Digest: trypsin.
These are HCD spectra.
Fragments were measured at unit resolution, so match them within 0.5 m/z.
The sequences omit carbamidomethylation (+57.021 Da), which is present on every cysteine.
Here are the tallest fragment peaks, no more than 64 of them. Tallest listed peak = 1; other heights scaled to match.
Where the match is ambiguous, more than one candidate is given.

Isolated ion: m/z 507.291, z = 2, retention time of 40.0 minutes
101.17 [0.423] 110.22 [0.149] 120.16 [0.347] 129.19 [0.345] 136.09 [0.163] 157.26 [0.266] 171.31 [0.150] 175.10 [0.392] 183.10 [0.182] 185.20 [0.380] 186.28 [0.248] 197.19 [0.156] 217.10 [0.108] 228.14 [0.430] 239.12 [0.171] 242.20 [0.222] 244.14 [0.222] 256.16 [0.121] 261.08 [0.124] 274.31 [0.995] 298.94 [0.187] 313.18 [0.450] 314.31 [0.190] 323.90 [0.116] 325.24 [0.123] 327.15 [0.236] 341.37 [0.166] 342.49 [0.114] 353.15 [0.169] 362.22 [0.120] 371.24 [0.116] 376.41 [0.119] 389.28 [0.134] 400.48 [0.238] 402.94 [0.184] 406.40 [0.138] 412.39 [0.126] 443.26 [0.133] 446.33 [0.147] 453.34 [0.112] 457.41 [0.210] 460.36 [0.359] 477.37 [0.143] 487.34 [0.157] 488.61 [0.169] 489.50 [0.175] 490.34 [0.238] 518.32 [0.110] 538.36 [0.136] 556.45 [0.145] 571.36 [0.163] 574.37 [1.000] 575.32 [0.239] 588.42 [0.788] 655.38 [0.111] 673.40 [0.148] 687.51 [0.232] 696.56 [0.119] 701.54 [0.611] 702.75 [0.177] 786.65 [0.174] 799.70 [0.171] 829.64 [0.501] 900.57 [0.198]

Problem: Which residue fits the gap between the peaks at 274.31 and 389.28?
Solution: Difference 114.97, in line with aspartate (D) (residue mass 115.03).

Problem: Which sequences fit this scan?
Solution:
1) LAQLQADVR | 0.99

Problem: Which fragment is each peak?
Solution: 274.31 [y2], 588.42 [y5], 701.54 [y6], 829.64 [y7], 313.18 [b3], 175.10 [y1], 185.20 [b2], 460.36 [y4], 157.26 [a2 or y1-H2O], 900.57 [y8], 571.36 [y5-NH3], 389.28 [y3]

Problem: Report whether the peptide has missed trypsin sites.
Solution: Zero missed sites.

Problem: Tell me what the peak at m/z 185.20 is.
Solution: Ion b2 is the peak at m/z 185.20: the first 2 residues (LA), charge 1+.

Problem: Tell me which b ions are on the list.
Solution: b2 and b3.

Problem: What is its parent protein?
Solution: Outer membrane protein (DR_0379, Q9RXD5), residues 285 to 293.